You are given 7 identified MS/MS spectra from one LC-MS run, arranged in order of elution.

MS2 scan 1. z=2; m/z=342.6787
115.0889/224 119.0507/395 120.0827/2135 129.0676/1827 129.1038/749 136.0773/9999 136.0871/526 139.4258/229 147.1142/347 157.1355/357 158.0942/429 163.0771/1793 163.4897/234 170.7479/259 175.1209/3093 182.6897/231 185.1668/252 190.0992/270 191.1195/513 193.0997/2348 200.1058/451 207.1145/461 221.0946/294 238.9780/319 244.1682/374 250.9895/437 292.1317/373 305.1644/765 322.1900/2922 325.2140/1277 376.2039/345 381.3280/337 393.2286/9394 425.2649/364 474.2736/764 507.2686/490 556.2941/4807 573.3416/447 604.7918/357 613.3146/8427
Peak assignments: 120.08 -> Imm-F; 129.07 -> b2+; 136.08 -> Imm-Y; 158.09 -> y1-NH3+; 175.12 -> y1+; 193.10 -> int. GY-CO; 221.09 -> int. GY; 292.13 -> b3+; 305.16 -> y2-NH3+; 322.19 -> y2+; 376.20 -> y3-NH3+; 393.23 -> y3+; 556.29 -> y4+; 613.31 -> y5+
Leading candidate: AGYAFR, 98%
Protein match: Unconventional myosin-Ib (MYO1B, O43795)
Location: 630-635
Taxon: Homo sapiens
Precursor neutral mass: 683.343 Da

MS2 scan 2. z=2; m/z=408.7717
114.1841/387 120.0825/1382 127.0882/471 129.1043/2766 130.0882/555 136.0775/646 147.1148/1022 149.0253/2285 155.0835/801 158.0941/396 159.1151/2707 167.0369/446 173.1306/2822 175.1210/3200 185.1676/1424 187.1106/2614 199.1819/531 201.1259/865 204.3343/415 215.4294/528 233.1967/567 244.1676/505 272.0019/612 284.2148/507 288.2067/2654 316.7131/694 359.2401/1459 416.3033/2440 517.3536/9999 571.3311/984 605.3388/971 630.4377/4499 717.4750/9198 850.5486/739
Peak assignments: 158.09 -> y1-NH3+; 159.12 -> a2+; 173.13 -> int. SL-CO; 175.12 -> y1+; 187.11 -> b2+; 201.13 -> int. SL; 288.21 -> y2+; 359.24 -> y6++; 416.30 -> y3+; 517.35 -> y4+; 630.44 -> y5+; 717.48 -> y6+
Leading candidate: VSLTKLR, 99%
Protein match: Leucine-rich repeat-containing protein 39 (LRRC39, Q96DD0)
Location: 47-53
Taxon: Homo sapiens
Precursor neutral mass: 815.529 Da

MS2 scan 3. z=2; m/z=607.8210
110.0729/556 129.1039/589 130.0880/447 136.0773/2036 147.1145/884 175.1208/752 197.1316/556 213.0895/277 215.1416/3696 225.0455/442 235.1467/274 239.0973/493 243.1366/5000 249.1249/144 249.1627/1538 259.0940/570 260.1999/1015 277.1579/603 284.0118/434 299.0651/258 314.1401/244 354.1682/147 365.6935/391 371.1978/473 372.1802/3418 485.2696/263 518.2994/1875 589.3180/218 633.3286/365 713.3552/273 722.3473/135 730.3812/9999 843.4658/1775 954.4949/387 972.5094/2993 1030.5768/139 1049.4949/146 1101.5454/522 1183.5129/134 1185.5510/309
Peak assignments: 175.12 -> y1+; 213.09 -> int. PD; 215.14 -> a2+; 243.14 -> b2+; 259.09 -> int. EQ(deam); 314.14 -> int. PDT; 354.17 -> b3-H2O+; 365.69 -> y6++; 372.18 -> b3+; 485.27 -> b4+; 518.30 -> y4+; 633.33 -> y5+; 713.36 -> y6-NH3+; 730.38 -> y6+; 843.47 -> y7+; 954.49 -> y8-H2O+; 972.51 -> y8+; 1101.55 -> y9+
Leading candidate: LEQ(deam)LPDTIER, 99%
Protein match: Leucine-rich repeat-containing protein 39 (LRRC39, Q96DD0)
Location: 211-220
Taxon: Homo sapiens
Precursor neutral mass: 1213.627 Da

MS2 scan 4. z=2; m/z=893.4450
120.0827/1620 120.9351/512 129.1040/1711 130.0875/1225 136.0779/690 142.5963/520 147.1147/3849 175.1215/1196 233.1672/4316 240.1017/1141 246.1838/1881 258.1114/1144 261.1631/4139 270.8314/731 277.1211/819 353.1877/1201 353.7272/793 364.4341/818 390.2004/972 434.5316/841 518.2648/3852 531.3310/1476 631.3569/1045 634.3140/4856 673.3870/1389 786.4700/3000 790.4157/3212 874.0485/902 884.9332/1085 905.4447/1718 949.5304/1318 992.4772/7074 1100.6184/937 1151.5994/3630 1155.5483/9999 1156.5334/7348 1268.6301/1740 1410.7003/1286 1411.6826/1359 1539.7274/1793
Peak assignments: 120.08 -> Imm-F; 136.08 -> Imm-Y; 175.12 -> y1+; 233.17 -> a2+; 258.11 -> int. Q(deam)Q; 261.16 -> b2+; 277.12 -> int. FQ(deam); 518.26 -> b4+; 531.33 -> y4+; 631.36 -> b5+; 790.42 -> y7+; 884.93 -> parent-NH3++; 905.44 -> y8+; 992.48 -> y9+; 1155.55 -> y10+; 1268.63 -> y11+
Leading candidate: LFQ(deam)QIYSDGSDEVKR, 85% / LFQQ(deam)IYSDGSDEVKR, 15%
Protein match: Protein SGT1 homolog (SUGT1, Q9Y2Z0)
Location: 312-326
Taxon: Homo sapiens
Precursor neutral mass: 1784.875 Da

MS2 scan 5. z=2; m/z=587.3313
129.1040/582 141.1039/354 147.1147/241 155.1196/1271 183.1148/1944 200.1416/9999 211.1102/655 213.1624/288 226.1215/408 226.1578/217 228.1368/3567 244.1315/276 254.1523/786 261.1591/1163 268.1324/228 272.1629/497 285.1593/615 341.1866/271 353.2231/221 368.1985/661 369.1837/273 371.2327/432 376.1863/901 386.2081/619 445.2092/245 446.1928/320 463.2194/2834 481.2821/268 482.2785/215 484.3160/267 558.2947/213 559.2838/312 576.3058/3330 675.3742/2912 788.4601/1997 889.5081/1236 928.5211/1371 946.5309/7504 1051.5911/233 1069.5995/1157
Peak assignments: 129.10 -> y1-H2O+; 147.11 -> y1+; 200.14 -> a2+; 211.11 -> b2-NH3+; 213.16 -> int. LV; 228.14 -> b2+; 244.13 -> y2-NH3+; 254.15 -> int. LGT-H2O; 261.16 -> y2+; 268.13 -> b3-NH3+; 272.16 -> int. LGT; 285.16 -> b3+; 368.20 -> b4-H2O+; 369.18 -> b4-NH3+; 371.23 -> int. GTLV; 376.19 -> y3+; 386.21 -> b4+; 445.21 -> y4-H2O+; 446.19 -> y4-NH3+; 463.22 -> y4+; 481.28 -> b5-H2O+; 558.29 -> y5-H2O+; 559.28 -> y5-NH3+; 576.31 -> y5+; 675.37 -> y6+; 788.46 -> y7+; 889.51 -> y8+; 928.52 -> y9-H2O+; 946.53 -> y9+
Leading candidate: NLGTLVLSN(deam)NK, 95%
Protein match: Leucine-rich repeat-containing protein 39 (LRRC39, Q96DD0)
Location: 246-256
Taxon: Homo sapiens
Precursor neutral mass: 1172.648 Da

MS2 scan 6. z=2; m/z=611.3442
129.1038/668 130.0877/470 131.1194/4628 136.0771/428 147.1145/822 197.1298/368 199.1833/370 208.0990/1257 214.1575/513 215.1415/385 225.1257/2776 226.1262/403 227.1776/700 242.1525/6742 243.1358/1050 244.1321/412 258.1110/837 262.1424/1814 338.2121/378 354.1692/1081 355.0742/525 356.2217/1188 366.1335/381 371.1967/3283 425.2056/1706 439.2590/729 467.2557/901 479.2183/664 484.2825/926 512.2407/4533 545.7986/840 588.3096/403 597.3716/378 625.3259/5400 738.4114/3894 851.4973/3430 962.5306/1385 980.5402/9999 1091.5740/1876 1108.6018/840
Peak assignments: 129.10 -> y1-H2O+; 130.09 -> y1-NH3+; 136.08 -> Imm-Y; 147.11 -> y1+; 199.18 -> int. LI-CO; 214.16 -> a2+; 215.14 -> int. EL-CO; 225.13 -> b2-NH3+; 227.18 -> int. LI; 242.15 -> b2+; 243.14 -> int. EL; 244.13 -> y2-H2O+; 258.11 -> int. QE; 262.14 -> y2+; 338.21 -> int. ELI-H2O; 354.17 -> b3-NH3+; 356.22 -> int. ELI; 366.13 -> int. SYN(deam); 371.20 -> b3+; 425.21 -> y3+; 467.26 -> b4-NH3+; 479.22 -> int. LSYN(deam); 484.28 -> b4+; 512.24 -> y4+; 545.80 -> y9-H2O++; 597.37 -> b5+; 625.33 -> y5+; 738.41 -> y6+; 851.50 -> y7+; 962.53 -> y8-H2O+; 980.54 -> y8+; 1091.57 -> y9-NH3+; 1108.60 -> y9+
Leading candidate: LQELILSYN(deam)K, 99%
Protein match: Leucine-rich repeat-containing protein 39 (LRRC39, Q96DD0)
Location: 131-140
Taxon: Homo sapiens
Precursor neutral mass: 1220.674 Da

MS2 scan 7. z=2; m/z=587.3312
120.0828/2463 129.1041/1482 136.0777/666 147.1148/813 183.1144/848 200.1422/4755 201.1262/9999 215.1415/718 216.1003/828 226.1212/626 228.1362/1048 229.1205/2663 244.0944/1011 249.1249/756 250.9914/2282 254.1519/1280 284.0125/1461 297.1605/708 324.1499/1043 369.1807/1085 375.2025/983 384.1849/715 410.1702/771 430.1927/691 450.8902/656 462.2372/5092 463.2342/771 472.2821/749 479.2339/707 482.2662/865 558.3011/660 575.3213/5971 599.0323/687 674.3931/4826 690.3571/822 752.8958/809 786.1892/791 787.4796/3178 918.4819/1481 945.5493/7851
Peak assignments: 129.10 -> y1-H2O+; 147.11 -> y1+; 201.13 -> a2+; 215.14 -> int. TL; 229.12 -> b2+; 369.18 -> b4-H2O+; 375.20 -> y3+; 462.24 -> y4+; 482.27 -> b5-H2O+; 558.30 -> y5-NH3+; 575.32 -> y5+; 674.39 -> y6+; 787.48 -> y7+; 945.55 -> y9+
Leading candidate: N(deam)LGTLVLSNNK, 99%
Protein match: Leucine-rich repeat-containing protein 39 (LRRC39, Q96DD0)
Location: 246-256
Taxon: Homo sapiens
Precursor neutral mass: 1172.648 Da

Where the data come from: Derived from Homo sapiens. Peptides were produced with trypsin as the protease. Fragmentation by HCD.